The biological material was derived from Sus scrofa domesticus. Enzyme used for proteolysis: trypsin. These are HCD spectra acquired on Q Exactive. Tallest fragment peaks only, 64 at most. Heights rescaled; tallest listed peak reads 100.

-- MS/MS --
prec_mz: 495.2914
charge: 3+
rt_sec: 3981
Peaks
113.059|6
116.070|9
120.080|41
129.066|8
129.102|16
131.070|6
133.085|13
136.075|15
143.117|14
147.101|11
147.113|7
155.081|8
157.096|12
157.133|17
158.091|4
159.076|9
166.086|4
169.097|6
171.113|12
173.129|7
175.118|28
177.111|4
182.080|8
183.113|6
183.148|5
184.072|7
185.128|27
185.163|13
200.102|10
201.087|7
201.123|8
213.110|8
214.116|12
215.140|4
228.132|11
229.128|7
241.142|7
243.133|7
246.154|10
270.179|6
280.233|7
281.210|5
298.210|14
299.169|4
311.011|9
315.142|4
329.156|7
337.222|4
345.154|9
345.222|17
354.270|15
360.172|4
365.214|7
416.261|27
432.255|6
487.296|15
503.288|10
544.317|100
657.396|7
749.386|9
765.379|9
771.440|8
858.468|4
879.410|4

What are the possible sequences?
LALVTGASGGIGAAVAR [confident, 99%]

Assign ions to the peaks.
157.13  a2
158.09  y1-NH3
175.12  y1
185.13  b2
200.10  int(GAA)
228.13  int(GGI)
229.13  y2-NH3
246.15  y2
298.21  b3
299.17  int(GIGA)
345.22  y3
416.26  y4
487.30  y5
544.32  y6
657.40  y7
771.44  y9
858.47  y10

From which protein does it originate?
Dehydrogenase/reductase SDR family member 11 (DHRS11, F1S1B9), residues 83 to 99; the same sequence is also encoded elsewhere (other genes: 4).

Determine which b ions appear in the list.
b2 and b3.

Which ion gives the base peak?
The peak at m/z 544.317 is the ion y6, which here means the last 6 residues (GAAVAR), charge 1+.

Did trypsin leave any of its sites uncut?
None were missed.